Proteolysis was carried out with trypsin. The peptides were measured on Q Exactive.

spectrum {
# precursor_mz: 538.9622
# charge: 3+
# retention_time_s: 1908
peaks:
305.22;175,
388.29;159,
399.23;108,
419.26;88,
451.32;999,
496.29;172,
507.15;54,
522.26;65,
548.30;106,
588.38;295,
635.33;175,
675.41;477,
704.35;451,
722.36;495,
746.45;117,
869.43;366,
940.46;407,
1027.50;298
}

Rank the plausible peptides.
[+304.2071]-NESSFASHK[+304.2071]
Estimated probability: 0.99

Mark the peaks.
305.22: tag ion
419.26: b1
451.32: y1
548.30: b2
588.38: y2
635.33: b3
675.41: y3
704.35: b4-H2O
722.36: b4
746.45: y4
869.43: b5
940.46: b6
1027.50: b7

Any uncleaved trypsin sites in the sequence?
Zero missed sites.